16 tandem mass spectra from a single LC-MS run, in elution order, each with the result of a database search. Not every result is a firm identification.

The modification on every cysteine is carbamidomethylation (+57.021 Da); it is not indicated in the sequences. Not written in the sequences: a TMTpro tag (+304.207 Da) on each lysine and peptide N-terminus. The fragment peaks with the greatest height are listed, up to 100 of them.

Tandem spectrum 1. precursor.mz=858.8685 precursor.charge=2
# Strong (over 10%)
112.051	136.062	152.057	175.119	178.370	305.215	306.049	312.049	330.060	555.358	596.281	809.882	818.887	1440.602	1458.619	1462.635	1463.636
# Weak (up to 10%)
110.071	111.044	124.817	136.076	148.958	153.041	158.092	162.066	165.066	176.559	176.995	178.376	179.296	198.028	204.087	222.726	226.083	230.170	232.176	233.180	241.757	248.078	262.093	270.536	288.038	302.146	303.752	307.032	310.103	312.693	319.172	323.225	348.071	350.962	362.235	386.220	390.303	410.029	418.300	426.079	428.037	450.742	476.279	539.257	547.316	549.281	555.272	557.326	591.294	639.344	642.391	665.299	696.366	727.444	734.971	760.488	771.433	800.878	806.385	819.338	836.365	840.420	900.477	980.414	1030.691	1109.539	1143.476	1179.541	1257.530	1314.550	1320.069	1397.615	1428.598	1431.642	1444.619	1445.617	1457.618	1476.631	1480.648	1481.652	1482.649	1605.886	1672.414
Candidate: GGGYGSGGGS[Phospho]GGYGSR (98%)
Chemical formula: C61[13C]7H103N20[15N]2O28P
Theoretical neutral mass: 1715.7225 Da
Precursor mass error: -0.0 ppm
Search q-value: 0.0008
Peak assignments: 136.076: Y immonium | 158.092: y1-NH3 | 175.119: y1 | 302.146: y3-NH3 | 305.215: intact tag | 319.172: y3 | 362.235: b1 | 476.279: b3 | 539.257: y5 | 596.281: y6 | 639.344: b4 | 665.299: y7-H3PO4 | 696.366: b5 | 809.882: precursor-H3PO4++ | 836.365: y10-H3PO4 | 840.420: b7 | 980.414: y12-H3PO4 | 1143.476: y13-H3PO4 | 1257.530: y15-H3PO4 | 1444.619: b15-H3PO4

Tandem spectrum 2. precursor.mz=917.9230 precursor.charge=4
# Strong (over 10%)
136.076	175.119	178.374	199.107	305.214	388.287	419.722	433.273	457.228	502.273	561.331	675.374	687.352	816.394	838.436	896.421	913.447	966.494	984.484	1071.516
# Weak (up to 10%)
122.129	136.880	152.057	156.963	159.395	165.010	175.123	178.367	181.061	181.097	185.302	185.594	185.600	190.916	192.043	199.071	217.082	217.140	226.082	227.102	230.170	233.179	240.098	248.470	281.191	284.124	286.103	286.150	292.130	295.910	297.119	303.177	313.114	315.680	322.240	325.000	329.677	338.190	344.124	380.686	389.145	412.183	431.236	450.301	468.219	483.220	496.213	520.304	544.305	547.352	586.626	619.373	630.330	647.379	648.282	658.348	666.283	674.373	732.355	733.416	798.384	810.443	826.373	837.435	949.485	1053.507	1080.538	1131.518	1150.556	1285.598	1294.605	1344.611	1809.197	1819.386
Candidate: QQNYQNSES[Phospho]GEKNEGSESAPEGQAQQR (65%) or QQNYQNS[Phospho]ESGEKNEGSESAPEGQAQQR (30%)
The doubt is over which residue is modified.
Peak assignments, assuming the first: 136.076: Y immonium | 175.119: y1 | 199.071: int SE-H2O | 199.107: int PE-CO | 217.082: int SE | 227.102: int PE | 284.124: int PEG | 286.150: y2-NH3 | 292.130: int YQ | 303.177: y2 | 305.214: intact tag | 412.183: int PEGQ | 431.236: y3 | 433.273: b1 | 457.228: y8++ | 483.220: int PEGQA | 502.273: y4 | 544.305: b2-NH3 | 547.352: int KN | 561.331: b2 | 619.373: int GEK | 630.330: y5 | 647.379: a3 | 658.348: b3-NH3 | 675.374: b3 | 687.352: y6 | 733.416: int GEKN | 798.384: y7-H2O | 810.443: a4 | 816.394: y7 | 838.436: b4 | 896.421: y8-NH3 | 913.447: y8 | 966.494: b5 | 984.484: y9 | 1053.507: y10-H2O | 1071.516: y10 | 1080.538: b6 | 1344.611: y13

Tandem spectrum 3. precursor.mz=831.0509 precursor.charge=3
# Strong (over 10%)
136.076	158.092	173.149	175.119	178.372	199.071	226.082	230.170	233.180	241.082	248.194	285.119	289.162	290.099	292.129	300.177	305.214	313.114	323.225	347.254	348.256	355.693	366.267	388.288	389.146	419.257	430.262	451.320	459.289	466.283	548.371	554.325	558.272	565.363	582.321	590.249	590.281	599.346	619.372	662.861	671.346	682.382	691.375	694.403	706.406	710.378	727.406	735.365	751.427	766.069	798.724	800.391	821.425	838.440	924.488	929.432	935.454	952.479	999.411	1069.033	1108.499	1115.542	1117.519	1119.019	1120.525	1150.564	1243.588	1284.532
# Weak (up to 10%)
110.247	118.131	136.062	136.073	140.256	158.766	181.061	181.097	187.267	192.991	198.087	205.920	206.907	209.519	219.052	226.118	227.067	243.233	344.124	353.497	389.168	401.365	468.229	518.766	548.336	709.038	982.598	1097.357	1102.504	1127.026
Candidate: NYQQNYQNS[Phospho]ESGEKN (55%) or NYQQNYQNSES[Phospho]GEKN (45%)
The doubt is over which residue is modified.
Peak assignments, assuming the first: 136.076: Y immonium | 305.214: intact tag | 419.257: b1 | 518.766: y7-H3PO4++ | 548.336: y2-NH3 | 554.325: a2 | 565.363: y2 | 582.321: b2 | 619.372: int GEK | 682.382: a3 | 694.403: y3 | 706.406: int SGEK | 710.378: b3 | 751.427: y4 | 838.440: b4 | 924.488: a5 | 935.454: b5-NH3 | 952.479: b5 | 1115.542: b6 | 1150.564: y8-H3PO4

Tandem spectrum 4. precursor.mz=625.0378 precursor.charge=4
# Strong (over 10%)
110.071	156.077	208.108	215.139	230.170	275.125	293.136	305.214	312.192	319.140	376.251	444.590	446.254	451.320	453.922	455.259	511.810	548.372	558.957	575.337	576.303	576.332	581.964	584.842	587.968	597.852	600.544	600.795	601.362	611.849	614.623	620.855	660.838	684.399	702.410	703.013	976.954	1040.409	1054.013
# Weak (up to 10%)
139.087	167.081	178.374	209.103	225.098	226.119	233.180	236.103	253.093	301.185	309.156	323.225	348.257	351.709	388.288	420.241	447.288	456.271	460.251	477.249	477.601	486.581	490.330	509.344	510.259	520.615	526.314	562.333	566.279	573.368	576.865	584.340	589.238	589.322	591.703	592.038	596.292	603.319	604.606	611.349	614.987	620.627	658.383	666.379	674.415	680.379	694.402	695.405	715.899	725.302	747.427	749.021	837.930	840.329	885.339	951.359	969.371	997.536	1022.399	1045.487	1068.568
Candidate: S[Phospho]KSEEAHAEDSVMDHH (60%) or SKS[Phospho]EEAHAEDSVMDHH (40%)
The doubt is over which residue is modified.
Peak assignments, assuming the first: 110.071: H immonium | 156.077: y1 | 275.125: y2-H2O | 293.136: y2 | 305.214: intact tag | 447.288: b3-H3PO4++ | 486.581: b7+++ | 510.259: b8+++ | 511.810: b4-H3PO4++ | 576.332: b5-H3PO4++ | 589.238: y10++ | 600.544: precursor-H3PO4++++ | 600.795: precursor-H3PO4++++ iso1 | 611.849: b6-H3PO4++ | 620.627: b11+++ | 660.838: b6++ | 680.379: b7-H3PO4++ | 715.899: b8-H3PO4++ | 725.302: y6 | 837.930: b10-H3PO4++ | 840.329: y7 | 951.359: y8-H2O | 969.371: y8 | 1022.399: y9-H2O | 1040.409: y9 | 1045.487: b13++ | 1054.013: b14-H3PO4++

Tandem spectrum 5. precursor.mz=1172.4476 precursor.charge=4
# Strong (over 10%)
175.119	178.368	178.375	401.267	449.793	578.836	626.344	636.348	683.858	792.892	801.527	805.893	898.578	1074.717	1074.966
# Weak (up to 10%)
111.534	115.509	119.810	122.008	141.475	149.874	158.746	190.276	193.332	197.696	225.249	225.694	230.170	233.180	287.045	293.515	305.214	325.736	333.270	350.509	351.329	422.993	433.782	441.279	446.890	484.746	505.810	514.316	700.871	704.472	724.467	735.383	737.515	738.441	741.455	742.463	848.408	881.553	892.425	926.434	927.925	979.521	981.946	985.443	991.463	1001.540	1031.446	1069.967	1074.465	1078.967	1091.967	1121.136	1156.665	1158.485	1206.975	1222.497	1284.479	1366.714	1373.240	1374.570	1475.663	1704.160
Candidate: KESGGS[Phospho]DDEDEDDDDDES[Phospho]S[Phospho]EDS[Phospho]EDEEPPPKR (80%) or KES[Phospho]GGSDDEDEDDDDDES[Phospho]S[Phospho]EDS[Phospho]EDEEPPPKR (15%)
The doubt is over which residue is modified.
Peak assignments, assuming the first: 175.119: y1 | 305.214: intact tag | 401.267: y4++ | 433.782: b2++ | 441.279: y5-NH3++ | 449.793: y5++ | 505.810: b4++ | 514.316: y6++ | 578.836: y7++ | 626.344: b7-H3PO4++ | 636.348: y8++ | 683.858: b8-H3PO4++ | 700.871: y9++ | 704.472: y3 | 724.467: int PPPK | 735.383: y10-H3PO4++ | 737.515: b1 | 792.892: y11-H3PO4++ | 801.527: y4 | 805.893: b10-H3PO4++ | 881.553: y5-NH3 | 898.578: y5 | 927.925: b12-H3PO4++ | 985.443: b13-H3PO4++ | 1156.665: y7 | 1206.975: b16++ | 1222.497: b17-H3PO4++ | 1366.714: b8-H3PO4

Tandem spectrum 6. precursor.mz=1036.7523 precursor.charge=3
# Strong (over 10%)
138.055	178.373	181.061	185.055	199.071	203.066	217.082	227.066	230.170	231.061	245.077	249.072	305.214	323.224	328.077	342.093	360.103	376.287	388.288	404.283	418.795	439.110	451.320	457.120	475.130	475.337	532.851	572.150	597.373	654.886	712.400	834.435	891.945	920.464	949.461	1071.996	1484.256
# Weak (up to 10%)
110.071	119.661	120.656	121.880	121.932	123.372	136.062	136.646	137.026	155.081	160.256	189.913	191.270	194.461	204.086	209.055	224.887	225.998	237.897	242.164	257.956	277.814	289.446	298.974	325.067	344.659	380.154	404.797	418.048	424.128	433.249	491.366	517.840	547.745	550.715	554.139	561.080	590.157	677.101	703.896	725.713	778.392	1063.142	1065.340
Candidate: VKLDEDDEDDDEDDEDDEDDD (99%)
Chemical formula: C110[13C]14H184N24[15N]4O64
Theoretical neutral mass: 3107.2355 Da
Precursor mass error: -0.1 ppm
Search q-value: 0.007
Peak assignments: 231.061: y2-H2O | 249.072: y2 | 305.214: intact tag | 342.093: int DED-H2O | 360.103: int DED | 376.287: a1 | 404.283: b1 | 418.795: b2++ | 475.130: y4-H2O | 475.337: b3++ | 532.851: b4++ | 590.157: y5-H2O | 597.373: b5++ | 654.886: b6++ | 712.400: b7++ | 834.435: b9++ | 891.945: b10++ | 949.461: b11++

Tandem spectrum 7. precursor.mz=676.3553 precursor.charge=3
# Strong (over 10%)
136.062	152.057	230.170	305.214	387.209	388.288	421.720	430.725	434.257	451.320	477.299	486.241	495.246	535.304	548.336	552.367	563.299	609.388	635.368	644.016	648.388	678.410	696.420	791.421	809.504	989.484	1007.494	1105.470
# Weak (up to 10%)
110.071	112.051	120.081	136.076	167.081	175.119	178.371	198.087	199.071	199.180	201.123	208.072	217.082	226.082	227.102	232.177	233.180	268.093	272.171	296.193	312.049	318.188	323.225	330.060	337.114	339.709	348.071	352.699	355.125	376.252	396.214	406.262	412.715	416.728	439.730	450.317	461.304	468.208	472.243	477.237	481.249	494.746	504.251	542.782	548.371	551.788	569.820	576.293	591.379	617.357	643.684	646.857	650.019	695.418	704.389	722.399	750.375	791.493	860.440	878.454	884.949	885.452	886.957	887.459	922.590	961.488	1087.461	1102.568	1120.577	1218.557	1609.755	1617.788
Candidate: TAASSS[Phospho]SELLSGTK (90%) or TAASS[Phospho]SSELLSGTK (5%)
The doubt is over which residue is modified.
Chemical formula: C70[13C]14H146N17[15N]4O33P
Theoretical neutral mass: 2026.0481 Da
Precursor mass error: -2.0 ppm
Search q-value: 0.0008
Peak assignments, assuming the first: 296.193: y3-H2O++ | 305.214: intact tag | 339.709: y4-H2O++ | 406.262: b1 | 451.320: y1 | 477.299: b2 | 548.336: b3 | 552.367: y2 | 591.379: y3-H2O | 609.388: y3 | 617.357: b4-H2O | 635.368: b4 | 678.410: y4-H2O | 696.420: y4 | 704.389: b5-H2O | 722.399: b5 | 791.421: b6-H3PO4 | 791.493: y5-H2O | 809.504: y5 | 878.454: b7-H3PO4 | 922.590: y6 | 1007.494: b8-H3PO4 | 1087.461: b8-H2O | 1105.470: b8 | 1120.577: b9-H3PO4 | 1218.557: b9

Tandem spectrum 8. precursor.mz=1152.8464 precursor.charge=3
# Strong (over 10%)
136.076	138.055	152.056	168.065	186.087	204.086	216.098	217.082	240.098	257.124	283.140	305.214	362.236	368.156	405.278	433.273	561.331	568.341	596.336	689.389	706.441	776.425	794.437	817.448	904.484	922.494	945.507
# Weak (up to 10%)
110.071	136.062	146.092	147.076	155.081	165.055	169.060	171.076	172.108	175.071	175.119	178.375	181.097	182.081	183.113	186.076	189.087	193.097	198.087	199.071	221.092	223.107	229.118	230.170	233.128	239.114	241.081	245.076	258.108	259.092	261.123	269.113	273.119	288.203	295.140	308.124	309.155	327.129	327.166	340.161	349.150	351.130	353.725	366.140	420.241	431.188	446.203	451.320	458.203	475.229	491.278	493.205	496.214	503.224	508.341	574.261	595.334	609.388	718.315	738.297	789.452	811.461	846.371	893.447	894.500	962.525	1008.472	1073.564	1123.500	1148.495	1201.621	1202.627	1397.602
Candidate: QQQQQQQQQQQEQQHS[Phospho]SFEDELSEV (35%) or QQQQQQQQQQQEQQHSS[Phospho]FEDELSEV (25%) or QQQQQQQQQQQEQQHSSFEDELS[Phospho]EV (25%) or something unlisted (15%)
The doubt is over which residue is modified.
Peak assignments, assuming the first: 110.071: H immonium | 229.118: y2-H2O | 305.214: intact tag | 405.278: a1 | 433.273: b1 | 561.331: b2 | 689.389: b3 | 789.452: a4 | 817.448: b4 | 945.507: b5 | 1073.564: b6 | 1201.621: b7 | 1202.627: b7 iso1

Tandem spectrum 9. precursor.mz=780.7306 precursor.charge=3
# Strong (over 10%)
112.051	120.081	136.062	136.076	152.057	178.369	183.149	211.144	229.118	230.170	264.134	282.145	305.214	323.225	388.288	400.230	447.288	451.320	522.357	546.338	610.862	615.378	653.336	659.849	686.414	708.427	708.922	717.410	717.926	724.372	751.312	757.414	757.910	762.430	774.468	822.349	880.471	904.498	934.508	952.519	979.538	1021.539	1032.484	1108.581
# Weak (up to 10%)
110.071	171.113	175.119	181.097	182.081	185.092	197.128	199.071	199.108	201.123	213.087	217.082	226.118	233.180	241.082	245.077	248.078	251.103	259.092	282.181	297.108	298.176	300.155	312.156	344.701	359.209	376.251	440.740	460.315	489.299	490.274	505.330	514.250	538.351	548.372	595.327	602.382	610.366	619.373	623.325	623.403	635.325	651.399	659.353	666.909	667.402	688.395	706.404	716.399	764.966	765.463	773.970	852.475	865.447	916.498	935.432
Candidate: PSLDYVELSPLAPSS[Phospho]PQR (90%) or PSLDYVELSPLAPS[Phospho]SPQR (10%)
The doubt is over which residue is modified.
Chemical formula: C95[13C]7H164N23[15N]2O35P
Theoretical neutral mass: 2339.1735 Da
Precursor mass error: -1.5 ppm
Peak assignments, assuming the first: 136.076: Y immonium | 175.119: y1 | 282.181: int PLA | 298.176: int LSP | 305.214: intact tag | 400.230: y3 | 489.299: b2 | 602.382: b3 | 653.336: y6-H3PO4 | 717.410: b4 | 724.372: y7-H3PO4 | 751.312: y6 | 822.349: y7 | 852.475: a5 | 880.471: b5 | 934.508: y9-H3PO4 | 935.432: y8 | 979.538: b6 | 1021.539: y10-H3PO4 | 1032.484: y9 | 1108.581: b7

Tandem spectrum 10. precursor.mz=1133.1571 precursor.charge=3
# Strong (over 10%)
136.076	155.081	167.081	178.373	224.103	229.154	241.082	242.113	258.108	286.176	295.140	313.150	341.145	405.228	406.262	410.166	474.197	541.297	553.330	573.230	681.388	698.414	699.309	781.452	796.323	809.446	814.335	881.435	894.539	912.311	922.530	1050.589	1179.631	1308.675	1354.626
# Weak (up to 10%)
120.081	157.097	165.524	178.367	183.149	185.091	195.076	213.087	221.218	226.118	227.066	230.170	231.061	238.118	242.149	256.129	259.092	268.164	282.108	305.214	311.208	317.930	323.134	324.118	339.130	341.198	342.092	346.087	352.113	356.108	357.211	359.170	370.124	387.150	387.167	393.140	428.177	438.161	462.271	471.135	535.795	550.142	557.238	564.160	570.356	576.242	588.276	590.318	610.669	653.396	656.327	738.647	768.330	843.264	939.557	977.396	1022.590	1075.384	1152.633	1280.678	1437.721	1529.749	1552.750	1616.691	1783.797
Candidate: TFQQIQEEEDDDYPGSYS[Phospho]PQDPSAGPL (80%) or TFQQIQEEEDDDYPGS[Phospho]YSPQDPSAGPL (15%)
The doubt is over which residue is modified.
Peak assignments, assuming the first: 120.081: F immonium | 136.076: Y immonium | 155.081: int PG | 157.097: int PS-CO | 167.081: int PS-H2O | 185.091: int PS | 213.087: int DP | 224.103: int PGS-H2O | 226.118: int PQ | 229.154: y2 | 231.061: int DD | 238.118: int PSA-H2O | 241.082: int EE-H2O | 242.113: int PGS | 242.149: int QI | 256.129: int PSA | 258.108: int QE | 259.092: int EE | 268.164: y3-H2O | 286.176: y3 | 305.214: intact tag | 313.150: int PSAG | 341.145: int PQD | 346.087: int DDD | 357.211: y4 | 387.150: int QEE | 406.262: b1 | 428.177: int QDPS | 541.297: y6 | 553.330: b2 | 653.396: a3 | 656.327: y7 | 681.388: b3 | 781.452: a4 | 809.446: b4 | 881.435: y9 | 894.539: a5 | 922.530: b5 | 1022.590: a6 | 1050.589: b6 | 1179.631: b7 | 1280.678: a8 | 1308.675: b8 | 1354.626: y14-H3PO4 | 1437.721: b9 | 1552.750: b10

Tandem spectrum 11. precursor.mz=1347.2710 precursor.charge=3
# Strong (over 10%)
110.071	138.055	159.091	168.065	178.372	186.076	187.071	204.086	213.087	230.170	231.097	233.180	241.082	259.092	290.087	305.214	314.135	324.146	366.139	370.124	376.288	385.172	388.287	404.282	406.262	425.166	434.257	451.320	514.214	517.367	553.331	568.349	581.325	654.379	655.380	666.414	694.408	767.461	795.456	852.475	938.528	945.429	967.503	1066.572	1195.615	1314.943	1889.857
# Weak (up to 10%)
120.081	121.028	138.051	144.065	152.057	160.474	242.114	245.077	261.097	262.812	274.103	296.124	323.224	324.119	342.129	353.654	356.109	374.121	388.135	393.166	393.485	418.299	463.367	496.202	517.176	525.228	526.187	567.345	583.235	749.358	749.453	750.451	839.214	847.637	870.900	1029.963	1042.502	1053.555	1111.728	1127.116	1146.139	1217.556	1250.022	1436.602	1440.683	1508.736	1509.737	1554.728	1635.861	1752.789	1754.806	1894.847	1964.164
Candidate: EFITGDVEPTDAESAWHS[Phospho]ENEEEDKLAGDM (98%)
Chemical formula: C157[13C]14H258N37[15N]4O67PS
Theoretical neutral mass: 4038.7851 Da
Precursor mass error: +1.5 ppm
Peak assignments: 110.071: H immonium | 120.081: F immonium | 159.091: W immonium | 274.103: int TGD | 296.124: int PTD-H2O | 305.214: intact tag | 314.135: int PTD | 356.109: int EED-H2O | 370.124: int EEE-H2O | 374.121: int EED | 385.172: int PTDA | 388.135: int EEE | 406.262: a1 | 434.257: b1 | 514.214: int PTDAE | 553.331: a2 | 581.325: b2 | 666.414: a3 | 694.408: b3 | 767.461: a4 | 795.456: b4 | 852.475: b5 | 938.528: y6 | 945.429: y14-H3PO4++ | 967.503: b6 | 1053.555: y7 | 1066.572: b7 | 1195.615: b8 | 1440.683: y10 | 1508.736: b11 | 1509.737: b11 iso1 | 1554.728: y11 | 1752.789: y13-H3PO4 | 1889.857: y14-H3PO4

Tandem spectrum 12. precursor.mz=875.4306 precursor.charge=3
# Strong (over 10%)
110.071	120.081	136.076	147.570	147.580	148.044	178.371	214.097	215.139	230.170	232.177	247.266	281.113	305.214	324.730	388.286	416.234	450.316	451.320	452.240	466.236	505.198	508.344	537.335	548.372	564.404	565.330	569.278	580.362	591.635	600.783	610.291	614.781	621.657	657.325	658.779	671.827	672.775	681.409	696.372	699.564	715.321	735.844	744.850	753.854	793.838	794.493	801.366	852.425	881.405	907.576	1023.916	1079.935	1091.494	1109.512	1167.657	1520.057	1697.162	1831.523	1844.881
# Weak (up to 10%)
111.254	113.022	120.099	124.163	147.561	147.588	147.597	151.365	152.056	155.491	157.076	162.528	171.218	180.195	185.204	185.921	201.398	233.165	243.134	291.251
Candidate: PYMSS[Phospho]PCHIEMILTEK (80%) or PYMS[Phospho]SPCHIEMILTEK (20%)
The doubt is over which residue is modified.
Peak assignments, assuming the first: 110.071: H immonium | 136.076: Y immonium | 305.214: intact tag | 451.320: y1 | 537.335: a2 | 565.330: b2 | 580.362: y2 | 672.775: b8++ | 681.409: y3 | 696.372: b3 | 744.850: b10-H3PO4++ | 793.838: b10++ | 794.493: y4 | 852.425: b5-H3PO4 | 907.576: y5 | 1109.512: b7-H3PO4 | 1167.657: y7

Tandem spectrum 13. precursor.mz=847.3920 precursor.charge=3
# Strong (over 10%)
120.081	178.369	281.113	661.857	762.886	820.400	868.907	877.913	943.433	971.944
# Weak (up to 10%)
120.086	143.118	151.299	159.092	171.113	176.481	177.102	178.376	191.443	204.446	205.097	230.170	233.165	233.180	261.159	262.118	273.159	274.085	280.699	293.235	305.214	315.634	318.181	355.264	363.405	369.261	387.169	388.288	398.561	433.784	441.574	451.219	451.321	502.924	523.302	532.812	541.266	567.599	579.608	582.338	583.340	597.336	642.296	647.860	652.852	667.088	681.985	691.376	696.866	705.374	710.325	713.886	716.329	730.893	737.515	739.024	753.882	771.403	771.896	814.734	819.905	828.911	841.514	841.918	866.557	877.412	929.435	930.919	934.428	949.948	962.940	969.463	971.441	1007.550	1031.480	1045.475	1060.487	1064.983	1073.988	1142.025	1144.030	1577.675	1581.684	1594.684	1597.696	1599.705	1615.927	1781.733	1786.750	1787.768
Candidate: KEES[Dehydrated]EESDDDMGFGLFD (80%) or KEE[Dehydrated]SEESDDDMGFGLFD (10%)
The doubt is over which residue is modified.
Peak assignments, assuming the first: 120.081: F immonium | 143.118: int GL-CO | 171.113: int GL | 177.102: int GF-CO | 205.097: int GF | 233.165: int LF-CO | 261.159: int LF | 262.118: int GFG | 281.113: y2 | 305.214: intact tag | 318.181: int FGL | 369.261: b1++ | 433.784: b2++ | 451.219: y4 | 532.812: b4++ | 597.336: b5++ | 652.852: b6-H2O++ | 661.857: b6++ | 696.866: b7-NH3++ | 705.374: b7++ | 737.515: b1 | 753.882: b8-H2O++ | 762.886: b8++ | 820.400: b9++ | 866.557: b2 | 868.907: b10-H2O++ | 877.913: b10++ | 934.428: b11-H2O++ | 943.433: b11++ | 962.940: b12-H2O++ | 971.944: b12++ | 1045.475: b13++ | 1064.983: b14-H2O++ | 1073.988: b14++

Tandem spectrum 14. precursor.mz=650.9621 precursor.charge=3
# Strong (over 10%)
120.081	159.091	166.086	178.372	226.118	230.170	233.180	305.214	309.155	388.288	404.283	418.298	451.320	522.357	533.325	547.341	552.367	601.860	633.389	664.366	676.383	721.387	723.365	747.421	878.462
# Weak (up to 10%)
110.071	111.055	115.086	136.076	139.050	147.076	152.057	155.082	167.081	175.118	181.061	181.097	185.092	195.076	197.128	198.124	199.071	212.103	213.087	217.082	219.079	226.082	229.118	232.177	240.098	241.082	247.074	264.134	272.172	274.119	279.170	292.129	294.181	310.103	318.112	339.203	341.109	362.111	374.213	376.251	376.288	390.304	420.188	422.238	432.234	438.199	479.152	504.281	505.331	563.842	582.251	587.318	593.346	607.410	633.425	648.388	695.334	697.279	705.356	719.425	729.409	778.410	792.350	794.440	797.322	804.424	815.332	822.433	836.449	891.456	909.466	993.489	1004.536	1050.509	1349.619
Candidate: IEEAMDGSET[Phospho]PQLF (80%) or IEEAMDGS[Phospho]ETPQLF (15%)
The doubt is over which residue is modified.
Peak assignments, assuming the first: 120.081: F immonium | 166.086: y1 | 279.170: y2 | 305.214: intact tag | 318.112: int AMD | 339.203: int PQL | 390.304: a1 | 418.298: b1 | 504.281: y4 | 547.341: b2 | 587.318: y5-H3PO4 | 648.388: a3 | 676.383: b3 | 719.425: a4 | 729.409: b4-H2O | 747.421: b4 | 878.462: b5 | 993.489: b6 | 1050.509: b7 | 1349.619: b10-H3PO4

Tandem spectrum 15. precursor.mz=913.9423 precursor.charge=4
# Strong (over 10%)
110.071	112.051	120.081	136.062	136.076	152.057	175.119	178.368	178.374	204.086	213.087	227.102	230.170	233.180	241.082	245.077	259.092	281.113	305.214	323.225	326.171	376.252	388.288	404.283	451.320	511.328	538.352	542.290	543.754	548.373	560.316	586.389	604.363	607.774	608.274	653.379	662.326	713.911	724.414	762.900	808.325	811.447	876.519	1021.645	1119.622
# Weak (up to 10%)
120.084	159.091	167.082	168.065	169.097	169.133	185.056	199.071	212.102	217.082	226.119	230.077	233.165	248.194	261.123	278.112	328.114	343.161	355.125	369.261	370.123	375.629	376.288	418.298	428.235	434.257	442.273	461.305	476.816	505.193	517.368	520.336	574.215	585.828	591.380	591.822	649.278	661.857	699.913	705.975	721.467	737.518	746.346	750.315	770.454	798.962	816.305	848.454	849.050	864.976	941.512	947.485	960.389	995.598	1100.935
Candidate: VLS[Phospho]PLRS[Phospho]PPLLGSES[Phospho]PYEDFLSADSK (80%) or VLS[Phospho]PLRS[Phospho]PPLLGS[Phospho]ESPYEDFLSADSK (15%) or VLS[Phospho]PLRS[Phospho]PPLLGSESPY[Phospho]EDFLSADSK (5%)
The doubt is over which residue is modified.
Peak assignments, assuming the first: 120.081: F immonium | 136.076: Y immonium | 305.214: intact tag | 376.288: a1 | 404.283: b1 | 451.320: y1 | 476.816: b6-H3PO4++ | 505.193: int PYED | 517.368: b2 | 520.336: y2-H2O | 538.352: y2 | 560.316: b7-H3PO4++ | 586.389: b3-H3PO4 | 653.379: y3 | 713.911: b10-H3PO4++ | 724.414: y4 | 762.900: b10++ | 770.454: b11-H3PO4++ | 798.962: b12-H3PO4++ | 811.447: y5 | 1119.622: b7-H3PO4

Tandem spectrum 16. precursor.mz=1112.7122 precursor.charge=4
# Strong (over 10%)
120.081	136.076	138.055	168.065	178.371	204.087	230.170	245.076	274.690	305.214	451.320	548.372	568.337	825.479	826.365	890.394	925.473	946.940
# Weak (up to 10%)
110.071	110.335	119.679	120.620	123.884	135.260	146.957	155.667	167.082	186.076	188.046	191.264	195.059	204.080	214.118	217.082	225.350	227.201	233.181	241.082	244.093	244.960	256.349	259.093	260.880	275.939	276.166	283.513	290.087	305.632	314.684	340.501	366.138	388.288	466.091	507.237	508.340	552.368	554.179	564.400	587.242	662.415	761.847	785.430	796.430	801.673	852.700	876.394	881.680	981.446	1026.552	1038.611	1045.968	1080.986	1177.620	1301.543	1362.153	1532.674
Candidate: TGEEREEEEEEQIS[Phospho]ES[Phospho]ES[Phospho]EDEENEIIYNPK (85%) or something unlisted (15%)
Chemical formula: C162[13C]14H276N39[15N]4O84P3
Theoretical neutral mass: 4446.8211 Da
Precursor mass error: -0.3 ppm
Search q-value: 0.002
Peak assignments: 136.076: Y immonium | 274.690: y2++ | 305.214: intact tag | 451.320: y1 | 548.372: y2 | 662.415: y3 | 761.847: b10++ | 825.479: y4 | 826.365: b11++ | 890.394: b12++ | 946.940: b13++ | 981.446: b14-H3PO4++ | 1045.968: b15-H3PO4++

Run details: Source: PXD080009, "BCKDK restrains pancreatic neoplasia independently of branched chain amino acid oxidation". Material from Mus musculus was analysed. Conditions of this sample: material: pancreas tissue; extract: phosphopeptide enrichment (Fe-NTA). Digestion was done with trypsin. Instrument = Orbitrap Fusion Lumos; fragmentation = HCD.